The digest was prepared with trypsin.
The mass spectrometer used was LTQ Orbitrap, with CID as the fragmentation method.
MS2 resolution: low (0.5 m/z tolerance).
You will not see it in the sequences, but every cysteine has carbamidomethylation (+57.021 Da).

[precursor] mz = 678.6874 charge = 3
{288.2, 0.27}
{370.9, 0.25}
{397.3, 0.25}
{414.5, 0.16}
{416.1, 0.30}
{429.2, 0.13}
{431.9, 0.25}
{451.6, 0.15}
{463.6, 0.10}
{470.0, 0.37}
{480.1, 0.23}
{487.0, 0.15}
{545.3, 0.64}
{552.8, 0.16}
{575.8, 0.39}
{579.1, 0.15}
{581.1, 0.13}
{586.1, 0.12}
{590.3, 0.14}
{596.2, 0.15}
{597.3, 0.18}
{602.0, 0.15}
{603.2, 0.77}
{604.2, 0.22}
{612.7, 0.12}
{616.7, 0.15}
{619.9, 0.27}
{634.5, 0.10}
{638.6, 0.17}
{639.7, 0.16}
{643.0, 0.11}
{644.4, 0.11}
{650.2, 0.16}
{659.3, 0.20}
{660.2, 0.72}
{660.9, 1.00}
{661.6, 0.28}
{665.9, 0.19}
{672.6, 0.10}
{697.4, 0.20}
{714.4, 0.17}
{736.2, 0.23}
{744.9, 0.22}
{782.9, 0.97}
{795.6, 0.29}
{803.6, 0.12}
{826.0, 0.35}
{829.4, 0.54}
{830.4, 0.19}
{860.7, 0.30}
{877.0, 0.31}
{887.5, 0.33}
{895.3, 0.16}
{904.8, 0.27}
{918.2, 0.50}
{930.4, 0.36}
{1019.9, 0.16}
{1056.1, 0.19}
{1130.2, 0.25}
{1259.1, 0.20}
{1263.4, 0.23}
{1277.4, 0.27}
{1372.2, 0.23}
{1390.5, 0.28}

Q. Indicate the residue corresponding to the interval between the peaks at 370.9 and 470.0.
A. Taking the difference yields 99.1, in agreement with valine (V), residue mass 99.1.

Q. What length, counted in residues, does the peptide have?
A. It has 18 residues.

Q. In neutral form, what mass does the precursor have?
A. Take the m/z, subtract 1.00728, multiply what remains by 3, and you get 2033.040 Da.

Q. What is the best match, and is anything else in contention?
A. ILSGVPVYPMSDMVEQLR, 99%

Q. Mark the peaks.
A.
- y13++, 782.9
- y10++, 603.2
- y4, 545.3
- b8, 829.4
- b5, 470.0
- b17++, 930.4
- y15++, 860.7
- y3, 416.1
- b13, 1390.5
- y16++, 904.8
- y2, 288.2
- b4, 370.9
- b8 iso1, 830.4
- y5, 644.4
- p-H2O+++, 672.6
- b9++, 463.6